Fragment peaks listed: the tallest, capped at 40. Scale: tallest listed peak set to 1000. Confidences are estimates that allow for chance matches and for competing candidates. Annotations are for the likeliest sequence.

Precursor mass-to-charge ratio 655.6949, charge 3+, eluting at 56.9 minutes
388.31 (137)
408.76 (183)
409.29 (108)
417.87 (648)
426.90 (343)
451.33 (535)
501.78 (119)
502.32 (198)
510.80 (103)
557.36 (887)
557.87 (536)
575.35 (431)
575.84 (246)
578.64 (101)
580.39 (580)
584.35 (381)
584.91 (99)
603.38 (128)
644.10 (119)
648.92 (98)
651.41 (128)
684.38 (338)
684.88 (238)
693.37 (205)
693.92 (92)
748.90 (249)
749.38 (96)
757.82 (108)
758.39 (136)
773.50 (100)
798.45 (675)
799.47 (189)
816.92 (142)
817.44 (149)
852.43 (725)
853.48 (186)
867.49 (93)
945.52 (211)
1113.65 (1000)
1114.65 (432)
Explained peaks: 426.90 -> b(5)++, 451.33 -> y(1), 501.78 -> b(7)-H2O++, 510.80 -> b(7)++, 557.36 -> y(7)++, 575.35 -> b(8)-H2O++, 580.39 -> y(2), 584.35 -> b(8)++, 648.92 -> b(9)-H2O++, 651.41 -> y(3), 684.38 -> b(10)-H2O++, 693.37 -> b(10)++, 748.90 -> b(11)-H2O++, 758.39 -> b(11)++, 773.50 -> y(8)++, 798.45 -> y(4), 799.47 -> y(4) iso1, 817.44 -> y(9)++, 852.43 -> b(5), 853.48 -> b(5) iso1, 867.49 -> y(10)++, 945.52 -> y(5), 1113.65 -> y(7), 1114.65 -> y(7) iso1
Ranking:
1. C(+57.02)ATSK(+304.21)PAFFAEK(+304.21) (99%)
Modified residues: carbamidomethylation on C1, a TMTpro tag on K5 and a TMTpro tag on K12 | Elemental formula: C77[13C]14H143N17[15N]4O24S | Calculated mass: 1964.0687 Da | Bonds covered: 9 of 11 | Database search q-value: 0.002 | Source protein: Annexin A1 (ANXA1, P04083) | Organism: Homo sapiens | Neutral mass: 1964.063 Da | Order not fixed by the main ion series: C1-A2, P6-A7

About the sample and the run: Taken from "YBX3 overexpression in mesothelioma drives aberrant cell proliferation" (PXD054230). Taxonomy: Homo sapiens. Experimental condition: material: cultured cells; mixed conditions: mesothelioma patient-derived cell lines 7T, 8T, 13T and healthy primary control cells. Digested with trypsin. Instrument: Orbitrap Fusion Lumos, CID. Fragments were measured at unit resolution, so match them within 0.5 m/z.